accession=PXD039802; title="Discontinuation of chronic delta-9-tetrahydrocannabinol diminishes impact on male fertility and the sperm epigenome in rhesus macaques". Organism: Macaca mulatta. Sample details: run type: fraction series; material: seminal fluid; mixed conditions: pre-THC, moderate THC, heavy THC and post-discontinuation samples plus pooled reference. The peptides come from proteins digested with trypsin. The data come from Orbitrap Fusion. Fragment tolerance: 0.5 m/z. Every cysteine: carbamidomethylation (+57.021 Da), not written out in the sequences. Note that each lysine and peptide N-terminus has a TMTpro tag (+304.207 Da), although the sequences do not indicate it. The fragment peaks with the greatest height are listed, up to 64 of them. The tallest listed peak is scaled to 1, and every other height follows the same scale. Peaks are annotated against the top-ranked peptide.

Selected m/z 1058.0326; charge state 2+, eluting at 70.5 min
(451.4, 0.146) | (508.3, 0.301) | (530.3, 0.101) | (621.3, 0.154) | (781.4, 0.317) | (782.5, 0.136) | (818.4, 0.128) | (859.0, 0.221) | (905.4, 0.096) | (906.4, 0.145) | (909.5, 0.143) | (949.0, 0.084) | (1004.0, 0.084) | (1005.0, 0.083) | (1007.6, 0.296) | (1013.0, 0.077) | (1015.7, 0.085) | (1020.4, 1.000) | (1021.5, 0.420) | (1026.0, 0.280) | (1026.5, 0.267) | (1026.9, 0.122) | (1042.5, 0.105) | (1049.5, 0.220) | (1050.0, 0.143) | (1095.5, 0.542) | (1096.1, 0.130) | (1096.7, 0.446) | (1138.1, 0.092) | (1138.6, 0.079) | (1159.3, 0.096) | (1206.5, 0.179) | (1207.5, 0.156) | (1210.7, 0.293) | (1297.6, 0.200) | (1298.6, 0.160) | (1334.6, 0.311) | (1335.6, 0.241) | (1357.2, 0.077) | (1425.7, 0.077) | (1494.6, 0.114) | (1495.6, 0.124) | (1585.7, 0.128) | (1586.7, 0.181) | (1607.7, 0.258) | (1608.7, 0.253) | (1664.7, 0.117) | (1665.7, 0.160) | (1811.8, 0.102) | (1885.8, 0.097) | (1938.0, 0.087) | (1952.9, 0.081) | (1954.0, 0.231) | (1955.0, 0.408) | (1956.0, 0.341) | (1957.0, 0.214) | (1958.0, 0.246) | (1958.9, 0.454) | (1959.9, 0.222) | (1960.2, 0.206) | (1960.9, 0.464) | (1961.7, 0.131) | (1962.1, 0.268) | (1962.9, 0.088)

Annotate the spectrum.
* 451.4 = y1 +K
* 508.3 = y2 +G
* 621.3 = y3 +L
* 781.4 = y4 +C
* 909.5 = y5 +Q
* 1095.5 = y6 +W
* 1210.7 = y7 +D
* 1297.6 = y8 +S
* 1425.7 = y9 +Q
* 1585.7 = y10 +C
* 530.3 = b2 +PQ
* 818.4 = b4 +CQ
* 905.4 = b5 +S
* 1020.4 = b6 +D
* 1206.5 = b7 +W
* 1334.6 = b8 +Q
* 1494.6 = b9 +C
* 1607.7 = b10 +L
* 1664.7 = b11 +G
* 782.5 = y4 isotope
* 1021.5 = b6 isotope
* 1207.5 = b7 isotope
* 1298.6 = y8 isotope
* 1335.6 = b8 isotope
* 1495.6 = b9 isotope
* 1608.7 = b10 isotope

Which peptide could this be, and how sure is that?
PQCQSDWQCLGK (99%)

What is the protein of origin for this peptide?
WAP four-disulfide core domain protein 5 (SLPI, A0A5F7ZQ54), residues 49 to 60; number of other genes with the same peptide: 1.

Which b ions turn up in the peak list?
b2, b4, b5, b6, b7, b8, b9, b10 and b11.

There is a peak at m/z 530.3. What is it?
The peak at m/z 530.3 comes from b2, that is, the first 2 residues (PQ), charge 1+.